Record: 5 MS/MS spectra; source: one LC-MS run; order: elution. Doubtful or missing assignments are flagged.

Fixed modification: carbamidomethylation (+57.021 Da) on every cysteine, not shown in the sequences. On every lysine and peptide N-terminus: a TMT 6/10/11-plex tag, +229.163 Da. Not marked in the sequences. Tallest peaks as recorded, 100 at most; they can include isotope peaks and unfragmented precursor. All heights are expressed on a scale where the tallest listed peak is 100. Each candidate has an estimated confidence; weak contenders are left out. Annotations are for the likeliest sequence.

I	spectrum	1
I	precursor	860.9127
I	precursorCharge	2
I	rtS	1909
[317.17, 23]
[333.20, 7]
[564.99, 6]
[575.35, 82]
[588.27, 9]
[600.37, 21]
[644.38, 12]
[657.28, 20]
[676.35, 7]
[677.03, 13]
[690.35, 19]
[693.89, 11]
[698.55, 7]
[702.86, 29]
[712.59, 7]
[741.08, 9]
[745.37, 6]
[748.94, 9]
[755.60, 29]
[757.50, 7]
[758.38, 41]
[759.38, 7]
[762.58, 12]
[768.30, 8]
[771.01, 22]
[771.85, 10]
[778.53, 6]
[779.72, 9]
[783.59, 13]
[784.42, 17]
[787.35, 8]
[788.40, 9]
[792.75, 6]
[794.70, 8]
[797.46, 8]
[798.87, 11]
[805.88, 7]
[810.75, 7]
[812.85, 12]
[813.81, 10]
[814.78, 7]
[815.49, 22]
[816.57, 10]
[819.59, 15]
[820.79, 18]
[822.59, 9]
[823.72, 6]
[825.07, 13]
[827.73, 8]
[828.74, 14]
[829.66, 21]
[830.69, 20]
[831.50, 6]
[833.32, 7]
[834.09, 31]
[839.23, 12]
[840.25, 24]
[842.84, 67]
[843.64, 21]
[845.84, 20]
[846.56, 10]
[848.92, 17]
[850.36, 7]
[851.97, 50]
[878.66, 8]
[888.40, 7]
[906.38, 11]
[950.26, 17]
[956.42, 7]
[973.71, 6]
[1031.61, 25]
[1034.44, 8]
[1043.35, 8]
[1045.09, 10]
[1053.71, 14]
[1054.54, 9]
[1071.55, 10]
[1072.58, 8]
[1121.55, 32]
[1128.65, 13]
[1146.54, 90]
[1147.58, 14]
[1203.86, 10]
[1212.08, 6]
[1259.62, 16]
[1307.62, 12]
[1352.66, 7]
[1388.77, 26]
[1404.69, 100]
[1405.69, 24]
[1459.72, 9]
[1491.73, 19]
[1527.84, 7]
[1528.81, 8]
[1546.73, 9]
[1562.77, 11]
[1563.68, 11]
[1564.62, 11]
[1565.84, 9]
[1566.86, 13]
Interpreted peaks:
1404.69  y13+
1146.54  b9+
575.35  y5+
851.97  precursor-H2O++
1121.55  y10+
702.86  y13++
1388.77  b11+
1031.61  b8+
1405.69  y13+ iso1
317.17  b1+
815.49  b6+
600.37  b4+
690.35  y6+
1259.62  b10+
1147.58  b9+ iso1
1307.62  y12+
906.38  y8+
816.57  b6+ iso1
1546.73  b13+
1459.72  b12+
1034.44  y9+
1528.81  b13-H2O+
797.46  b6-H2O+
787.35  a6+
333.20  y3+
888.40  y8-H2O+
Top candidate: SPGESQSEDIEASR (0.99)
Modifications: only the fixed ones
Theoretical neutral mass: 1719.8114 Da
Error: -0.3 ppm
Explained intensity: 42%
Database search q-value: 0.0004
Observed mass: 1719.811 Da
Stretches of unproven order: G3-E4, S7-E8

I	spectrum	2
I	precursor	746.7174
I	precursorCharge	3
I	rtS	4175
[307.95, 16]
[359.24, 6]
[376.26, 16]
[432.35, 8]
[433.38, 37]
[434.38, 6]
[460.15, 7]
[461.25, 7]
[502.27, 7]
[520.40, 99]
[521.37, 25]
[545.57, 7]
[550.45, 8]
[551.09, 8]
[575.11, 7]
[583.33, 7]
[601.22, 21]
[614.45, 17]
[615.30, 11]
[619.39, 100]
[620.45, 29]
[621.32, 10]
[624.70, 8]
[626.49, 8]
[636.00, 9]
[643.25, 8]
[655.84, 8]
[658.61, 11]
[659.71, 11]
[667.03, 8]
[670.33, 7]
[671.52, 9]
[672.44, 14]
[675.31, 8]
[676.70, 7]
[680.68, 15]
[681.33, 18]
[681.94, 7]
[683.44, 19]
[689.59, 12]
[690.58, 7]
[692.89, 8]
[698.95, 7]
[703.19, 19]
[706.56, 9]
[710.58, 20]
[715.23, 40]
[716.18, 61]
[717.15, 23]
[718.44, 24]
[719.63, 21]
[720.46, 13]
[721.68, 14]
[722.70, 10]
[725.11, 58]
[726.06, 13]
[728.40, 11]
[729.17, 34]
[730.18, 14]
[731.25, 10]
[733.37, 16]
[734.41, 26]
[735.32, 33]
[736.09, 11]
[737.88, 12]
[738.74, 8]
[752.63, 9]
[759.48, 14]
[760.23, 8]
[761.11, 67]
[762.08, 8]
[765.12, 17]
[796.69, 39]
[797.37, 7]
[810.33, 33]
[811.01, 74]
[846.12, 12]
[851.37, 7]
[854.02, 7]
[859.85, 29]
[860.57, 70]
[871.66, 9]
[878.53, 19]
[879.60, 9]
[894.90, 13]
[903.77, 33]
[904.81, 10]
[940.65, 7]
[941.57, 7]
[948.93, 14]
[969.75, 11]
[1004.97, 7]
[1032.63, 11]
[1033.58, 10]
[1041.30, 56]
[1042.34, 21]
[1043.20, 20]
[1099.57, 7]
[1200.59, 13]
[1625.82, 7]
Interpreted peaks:
619.39  y4+
520.40  y3+
761.11  b13++
433.38  y2+
810.33  b14++
903.77  b16++
620.45  y4+ iso1
859.85  b15++
521.37  y3+ iso1
718.44  y5+
601.22  b11++ or y4-H2O+
878.53  y6+
614.45  b3+
376.26  y1+
307.95  b3++
680.68  b12++
948.93  y17++
1200.59  b11+
871.66  b6+
879.60  y6+ iso1
550.45  b10++
675.31  y12-H2O++
655.84  y11++
1099.57  b10+
502.27  y3-H2O+
797.37  b5-NH3+
359.24  y1-NH3+
434.38  y2+ iso1
Top candidate: LRDEAGGGGGTCCVVSGK (0.99)
Modifications: only the fixed ones
Theoretical neutral mass: 2237.1298 Da
Error: +0.2 ppm
Explained intensity: 37%
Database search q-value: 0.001
Observed mass: 2237.130 Da
Stretches of unproven order: R2-D3, E4-G6

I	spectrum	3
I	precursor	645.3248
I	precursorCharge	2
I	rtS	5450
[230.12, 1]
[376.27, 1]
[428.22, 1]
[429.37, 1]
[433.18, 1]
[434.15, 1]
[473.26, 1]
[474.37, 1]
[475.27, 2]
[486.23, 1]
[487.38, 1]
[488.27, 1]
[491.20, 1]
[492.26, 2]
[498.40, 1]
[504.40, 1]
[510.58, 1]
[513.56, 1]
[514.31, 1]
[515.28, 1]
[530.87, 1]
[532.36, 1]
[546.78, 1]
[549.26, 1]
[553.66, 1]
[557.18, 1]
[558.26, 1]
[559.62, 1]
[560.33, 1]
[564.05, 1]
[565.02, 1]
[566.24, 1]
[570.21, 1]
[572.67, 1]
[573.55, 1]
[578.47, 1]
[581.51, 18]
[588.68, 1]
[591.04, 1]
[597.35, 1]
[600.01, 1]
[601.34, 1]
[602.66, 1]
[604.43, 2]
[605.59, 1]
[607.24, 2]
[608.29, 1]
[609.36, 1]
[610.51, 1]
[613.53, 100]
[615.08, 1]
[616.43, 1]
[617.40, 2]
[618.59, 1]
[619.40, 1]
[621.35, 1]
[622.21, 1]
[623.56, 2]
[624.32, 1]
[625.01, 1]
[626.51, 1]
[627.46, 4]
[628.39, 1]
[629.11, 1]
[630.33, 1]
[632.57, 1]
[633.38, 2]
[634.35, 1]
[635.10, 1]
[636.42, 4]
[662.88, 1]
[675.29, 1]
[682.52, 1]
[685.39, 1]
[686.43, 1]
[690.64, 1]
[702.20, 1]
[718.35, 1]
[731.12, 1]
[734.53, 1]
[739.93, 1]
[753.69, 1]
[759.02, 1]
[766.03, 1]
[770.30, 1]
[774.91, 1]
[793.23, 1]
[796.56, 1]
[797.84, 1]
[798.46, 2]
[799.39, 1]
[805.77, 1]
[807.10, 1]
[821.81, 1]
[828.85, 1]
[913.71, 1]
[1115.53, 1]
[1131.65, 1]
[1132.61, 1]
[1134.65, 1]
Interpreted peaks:
636.42  precursor-H2O++
Top candidate: M[+15.9949]DILSYM[+15.9949]R (0.60)
Observed mass: 1288.635 Da

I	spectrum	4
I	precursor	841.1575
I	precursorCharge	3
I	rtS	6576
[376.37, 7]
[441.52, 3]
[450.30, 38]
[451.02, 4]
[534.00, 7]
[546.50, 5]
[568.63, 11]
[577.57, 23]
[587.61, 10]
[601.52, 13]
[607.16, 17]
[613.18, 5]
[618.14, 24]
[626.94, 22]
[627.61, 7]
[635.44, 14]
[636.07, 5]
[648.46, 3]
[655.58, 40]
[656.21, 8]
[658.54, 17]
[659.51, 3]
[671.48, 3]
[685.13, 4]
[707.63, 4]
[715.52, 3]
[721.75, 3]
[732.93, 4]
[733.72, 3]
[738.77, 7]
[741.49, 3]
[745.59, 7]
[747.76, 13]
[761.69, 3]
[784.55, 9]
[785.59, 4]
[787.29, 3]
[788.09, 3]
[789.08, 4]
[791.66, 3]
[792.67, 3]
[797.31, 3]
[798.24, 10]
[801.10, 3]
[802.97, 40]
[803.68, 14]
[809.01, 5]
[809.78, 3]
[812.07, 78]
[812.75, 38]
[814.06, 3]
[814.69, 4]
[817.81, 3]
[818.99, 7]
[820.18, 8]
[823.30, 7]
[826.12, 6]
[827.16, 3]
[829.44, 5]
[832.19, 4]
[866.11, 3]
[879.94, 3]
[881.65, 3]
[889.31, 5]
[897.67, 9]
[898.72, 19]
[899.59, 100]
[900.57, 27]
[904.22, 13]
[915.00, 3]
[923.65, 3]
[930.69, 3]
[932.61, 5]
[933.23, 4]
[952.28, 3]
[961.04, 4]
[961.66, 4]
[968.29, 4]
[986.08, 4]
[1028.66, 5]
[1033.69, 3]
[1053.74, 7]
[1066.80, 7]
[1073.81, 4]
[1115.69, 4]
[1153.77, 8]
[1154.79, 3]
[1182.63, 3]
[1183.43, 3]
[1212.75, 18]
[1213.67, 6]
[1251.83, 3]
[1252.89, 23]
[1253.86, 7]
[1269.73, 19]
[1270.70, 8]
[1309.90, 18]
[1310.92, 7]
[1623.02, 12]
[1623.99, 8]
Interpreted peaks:
899.59  y7+
812.07  b12++
655.58  b9++
802.97  b12-H2O++
450.30  y7++ or b4++
812.75  y15++
900.57  y7+ iso1
618.14  b8-H2O++
1252.89  b8+
577.57  b7++
898.72  b4+
1269.73  y11+
1309.90  b9+
1212.75  y10+
607.16  y10++
658.54  y4+
635.44  y11++
747.76  b11++
601.52  y3+
1623.02  b12+
568.63  b7-H2O++
587.61  b1+
784.55  y6-H2O+
1270.70  y11+ iso1
1153.77  b7+
1253.86  b8+ iso1
1066.80  b6+
376.37  y1+
1310.92  b9+ iso1
745.59  y5+
1213.67  y10+ iso1
932.61  b15++
1028.66  y8+
1073.81  b18++
685.13  y12++
968.29  y18++
1115.69  y9+
1154.79  b7+ iso1
659.51  y4+ iso1
Top candidate: KPTLPASVGPSEPGSGPQK (0.99)
Modifications: only the fixed ones
Theoretical neutral mass: 2520.4520 Da
Error: -0.5 ppm
Explained intensity: 70%
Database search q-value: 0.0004
Observed mass: 2520.451 Da
Stretches of unproven order: P2-L4, P5-A6, P13-G14, P17-Q18

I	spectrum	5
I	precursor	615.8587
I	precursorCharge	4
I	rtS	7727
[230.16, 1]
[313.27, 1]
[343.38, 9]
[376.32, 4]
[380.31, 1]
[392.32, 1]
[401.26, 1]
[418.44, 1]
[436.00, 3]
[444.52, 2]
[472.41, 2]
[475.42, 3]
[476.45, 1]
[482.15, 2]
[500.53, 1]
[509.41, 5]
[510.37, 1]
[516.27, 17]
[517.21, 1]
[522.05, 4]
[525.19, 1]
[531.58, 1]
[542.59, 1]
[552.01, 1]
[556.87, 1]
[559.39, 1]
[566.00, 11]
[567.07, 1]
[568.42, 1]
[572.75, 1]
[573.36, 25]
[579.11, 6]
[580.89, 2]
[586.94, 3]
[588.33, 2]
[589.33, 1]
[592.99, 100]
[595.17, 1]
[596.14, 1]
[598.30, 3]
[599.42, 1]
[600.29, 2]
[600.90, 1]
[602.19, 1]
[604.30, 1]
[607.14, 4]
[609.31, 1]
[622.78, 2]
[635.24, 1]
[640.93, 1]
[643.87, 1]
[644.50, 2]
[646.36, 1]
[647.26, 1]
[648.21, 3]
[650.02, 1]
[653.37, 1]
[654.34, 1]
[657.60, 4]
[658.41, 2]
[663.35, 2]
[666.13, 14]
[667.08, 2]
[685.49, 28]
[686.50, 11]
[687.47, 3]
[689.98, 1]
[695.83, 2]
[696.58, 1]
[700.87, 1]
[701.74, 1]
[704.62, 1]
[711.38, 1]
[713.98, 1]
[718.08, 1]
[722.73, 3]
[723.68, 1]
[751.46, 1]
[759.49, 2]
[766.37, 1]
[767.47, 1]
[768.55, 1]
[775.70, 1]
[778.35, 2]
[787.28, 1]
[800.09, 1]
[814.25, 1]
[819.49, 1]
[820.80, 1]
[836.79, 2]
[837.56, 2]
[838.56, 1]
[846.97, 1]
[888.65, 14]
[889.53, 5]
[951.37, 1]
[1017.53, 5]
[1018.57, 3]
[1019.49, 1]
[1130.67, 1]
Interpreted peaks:
592.99  b12+++
685.49  y4+
888.65  b12++
666.13  y8++
566.00  b8++
686.50  y4+ iso1
343.38  y4++
579.11  y6++
1017.53  b7+
376.32  y1+
522.05  y5++
475.42  y2+
722.73  y9++
1018.57  b7+ iso1
600.29  b9-H2O++
Top candidate: VAEETEEISSNKPLVK (0.99)
Modifications: only the fixed ones
Theoretical neutral mass: 2459.4092 Da
Error: -1.4 ppm
Explained intensity: 58%
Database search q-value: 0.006
Observed mass: 2459.406 Da
Stretches of unproven order: V1-E7, P13-L14

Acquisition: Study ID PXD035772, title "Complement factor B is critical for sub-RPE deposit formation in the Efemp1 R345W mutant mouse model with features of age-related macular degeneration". Source species: Mus musculus. The proteins were cleaved with trypsin. Data were collected with CID fragmentation on Orbitrap Fusion Lumos. Fragments were measured at unit resolution, so match them within 0.5 m/z.